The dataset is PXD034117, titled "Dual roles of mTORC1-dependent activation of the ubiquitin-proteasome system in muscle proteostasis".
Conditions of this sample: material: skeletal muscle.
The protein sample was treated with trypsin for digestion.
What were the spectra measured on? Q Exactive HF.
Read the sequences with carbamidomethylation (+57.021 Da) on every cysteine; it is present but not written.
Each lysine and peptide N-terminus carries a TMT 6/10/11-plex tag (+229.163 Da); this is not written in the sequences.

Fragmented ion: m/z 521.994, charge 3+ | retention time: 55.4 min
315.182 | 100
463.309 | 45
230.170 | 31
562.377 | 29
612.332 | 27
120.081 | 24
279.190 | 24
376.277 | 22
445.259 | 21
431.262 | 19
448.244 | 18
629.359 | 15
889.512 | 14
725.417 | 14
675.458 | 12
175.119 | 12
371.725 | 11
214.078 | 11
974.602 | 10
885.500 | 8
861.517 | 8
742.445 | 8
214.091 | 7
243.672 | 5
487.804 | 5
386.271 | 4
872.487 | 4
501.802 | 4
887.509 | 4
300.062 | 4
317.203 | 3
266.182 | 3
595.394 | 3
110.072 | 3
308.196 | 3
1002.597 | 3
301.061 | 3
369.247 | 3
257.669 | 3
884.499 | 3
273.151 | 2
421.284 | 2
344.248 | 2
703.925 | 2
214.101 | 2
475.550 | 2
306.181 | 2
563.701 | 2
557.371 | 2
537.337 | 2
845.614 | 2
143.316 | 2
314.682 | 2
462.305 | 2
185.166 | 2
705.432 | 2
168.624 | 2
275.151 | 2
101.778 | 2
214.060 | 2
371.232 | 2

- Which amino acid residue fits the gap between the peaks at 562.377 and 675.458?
  Taking the difference yields 113.081, in agreement with leucine or isoleucine (L/I), residue mass 113.084.

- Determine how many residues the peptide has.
  9 amino acid residues.

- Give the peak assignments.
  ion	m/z
b3(2+)	315.182
y2	463.309
intact tag	230.170
y3	562.377
b3-NH3	612.332
F immonium	120.081
y1	376.277
b5(2+)	445.259
b3	629.359
b5	889.512
b4-NH3	725.417
y4	675.458
b4(2+)	371.725
a6	974.602
a5	861.517
b4	742.445
b1	386.271
b5-NH3	872.487
b6(2+)	501.802
b6	1002.597
b2(2+)	257.669
b3-H2O(2+)	306.181

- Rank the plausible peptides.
  RQDLFIVSK [0.99]

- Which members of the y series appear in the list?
  y1, y2, y3 and y4.

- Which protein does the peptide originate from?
  Aldo-keto reductase family 1 member B1 (Akr1b1, P45376), residues 70 to 78.

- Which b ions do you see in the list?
  b1, b2, b3, b4, b5 and b6.